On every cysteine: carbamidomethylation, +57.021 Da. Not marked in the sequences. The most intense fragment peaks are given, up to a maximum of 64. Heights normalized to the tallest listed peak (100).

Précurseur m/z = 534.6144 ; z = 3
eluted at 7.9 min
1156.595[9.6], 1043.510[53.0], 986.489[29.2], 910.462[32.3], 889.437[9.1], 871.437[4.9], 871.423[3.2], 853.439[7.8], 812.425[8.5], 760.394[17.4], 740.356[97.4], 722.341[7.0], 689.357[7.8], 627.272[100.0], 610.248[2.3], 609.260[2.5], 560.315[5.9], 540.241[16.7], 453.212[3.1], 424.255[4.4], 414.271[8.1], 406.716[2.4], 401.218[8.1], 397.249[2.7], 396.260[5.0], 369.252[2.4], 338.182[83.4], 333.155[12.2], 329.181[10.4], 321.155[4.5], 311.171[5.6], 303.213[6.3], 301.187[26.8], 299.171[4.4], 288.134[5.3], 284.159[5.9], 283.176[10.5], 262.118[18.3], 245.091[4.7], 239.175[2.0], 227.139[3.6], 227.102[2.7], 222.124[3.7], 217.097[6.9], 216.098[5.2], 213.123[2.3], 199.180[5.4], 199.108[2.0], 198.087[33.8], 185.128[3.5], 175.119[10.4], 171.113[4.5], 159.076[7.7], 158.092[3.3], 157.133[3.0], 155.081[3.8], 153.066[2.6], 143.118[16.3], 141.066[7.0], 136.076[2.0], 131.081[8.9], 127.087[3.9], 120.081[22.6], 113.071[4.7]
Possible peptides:
- FNALIGPEAEQEKR (near certain, 99%)
Chemical formula: C70H112N20O23 | Theoretical neutral mass: 1600.8209 Da | Error: +0.3 ppm | Intensity explained: 26% | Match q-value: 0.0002 | Observed mass: 1600.821 Da
Peak labels: Imm-F = 120.081, y1-NH3 = 158.092, y1 = 175.119, b2-NH3 = 245.091, b2 = 262.118, internal NAL = 299.171, y2 = 303.213, b3 = 333.155, y4 = 560.315, y5 = 689.357, y6 = 760.394, y7-H2O = 871.423, y7 = 889.437, y8 = 986.489, y9 = 1043.510, y10 = 1156.595
Another precursor seems to contribute: GTGLLSSDYR (2+), giving b2 = 159.076, b3 = 216.098, b4 = 329.181, y2 = 338.182, y3 = 453.212, y4 = 540.241, y5 = 627.272, y6 = 740.356, y7 = 853.439, y8 = 910.462

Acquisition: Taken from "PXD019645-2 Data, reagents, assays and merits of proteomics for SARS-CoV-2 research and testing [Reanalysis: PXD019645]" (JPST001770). Proteolysis: trypsin. Tandem mass spectra were obtained on Orbitrap Fusion Lumos.